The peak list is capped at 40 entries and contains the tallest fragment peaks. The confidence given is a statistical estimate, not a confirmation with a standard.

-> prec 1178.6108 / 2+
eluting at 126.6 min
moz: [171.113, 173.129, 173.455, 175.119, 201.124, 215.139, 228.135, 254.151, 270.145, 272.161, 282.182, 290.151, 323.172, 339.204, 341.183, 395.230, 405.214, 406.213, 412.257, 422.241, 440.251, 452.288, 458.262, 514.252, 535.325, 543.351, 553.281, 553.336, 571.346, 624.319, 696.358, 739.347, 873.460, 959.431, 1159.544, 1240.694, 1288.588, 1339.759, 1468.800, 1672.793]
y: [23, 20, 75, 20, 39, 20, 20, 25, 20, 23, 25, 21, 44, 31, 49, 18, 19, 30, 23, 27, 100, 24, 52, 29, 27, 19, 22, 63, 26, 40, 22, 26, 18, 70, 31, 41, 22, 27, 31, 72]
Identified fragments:
- y4, 406.213
- y5, 553.281
- y6, 624.319
- y7, 739.347
- y9, 959.431
- y11, 1159.544
- y12, 1288.588
- y16, 1672.793
- b2, 171.113
- b3, 272.161
- b5, 458.262
- b6, 571.346
- b3-H2O, 254.151
- b4-H2O, 341.183
- b5-H2O, 440.251
- b6-H2O, 553.336
- a6, 543.351
- int TV-CO, 173.129
- int TV, 201.124
- int LT, 215.139
- int PSTVE, 514.252
Proposed peptide: GLTSVIIPSTVESIGYDAFGVCK (99%)
Monoisotopic mass: 2355.2032 Da | Error: +1.6 ppm | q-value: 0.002 | Species: Fusobacterium nucleatum | Measured neutral mass: 2355.207 Da | Order not shown by the fragments: G1-L2, S4-V5, P8-V11, S13-I14, G15-Y16, G20-K23

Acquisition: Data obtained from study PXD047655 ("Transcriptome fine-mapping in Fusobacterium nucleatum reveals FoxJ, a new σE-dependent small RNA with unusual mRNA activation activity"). In terms of species, the sample is from Fusobacterium nucleatum subsp. nucleatum ATCC 23726. Sample details: strain: ATCC 23726; material: cells; genome: NZ_CP028109.1. Proteolytic enzyme: trypsin. The fragmentation method was HCD, and the measurements were made on Orbitrap Fusion.